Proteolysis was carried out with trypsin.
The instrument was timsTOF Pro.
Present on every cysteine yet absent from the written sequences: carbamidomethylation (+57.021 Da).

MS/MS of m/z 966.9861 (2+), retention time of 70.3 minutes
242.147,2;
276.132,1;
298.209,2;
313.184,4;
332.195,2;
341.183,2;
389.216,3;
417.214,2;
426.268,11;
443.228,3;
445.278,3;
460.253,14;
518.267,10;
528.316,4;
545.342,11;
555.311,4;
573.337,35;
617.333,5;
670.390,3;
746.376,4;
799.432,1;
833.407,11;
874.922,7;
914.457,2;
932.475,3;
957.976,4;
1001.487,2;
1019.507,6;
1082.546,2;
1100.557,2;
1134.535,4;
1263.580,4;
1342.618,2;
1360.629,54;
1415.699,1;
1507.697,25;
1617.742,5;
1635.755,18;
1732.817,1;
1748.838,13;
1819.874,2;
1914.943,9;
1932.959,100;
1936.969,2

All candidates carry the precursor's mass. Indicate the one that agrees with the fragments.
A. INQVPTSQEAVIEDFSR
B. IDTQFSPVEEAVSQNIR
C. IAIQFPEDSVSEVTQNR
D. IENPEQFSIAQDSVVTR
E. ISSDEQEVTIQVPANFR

C, IAIQFPEDSVSEVTQNR. Count the b and y ions that match: 1 for A, 2 for B, 24 for C, 1 for D and 2 for E.

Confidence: 0.99
Explained peaks:
417.21  y3
518.27  y4
617.33  y5
746.38  y6
833.41  y7
932.48  y8
1019.51  y9
1134.54  y10
1263.58  y11
1360.63  y12
1507.70  y13
1635.76  y14
1748.84  y15
874.92  y15++
1819.87  y16
298.21  b3
426.27  b4
573.34  b5
670.39  b6
799.43  b7
914.46  b8
1001.49  b9
1100.56  b10
1415.70  b13
1342.62  y12-H2O
1617.74  y14-H2O
1082.55  b10-H2O
545.34  a5
957.98  precursor-H2O++
1932.96  precursor
242.15  IQ internal
276.13  QF internal
313.18  AIQ internal
389.22  IQF internal
460.25  AIQF internal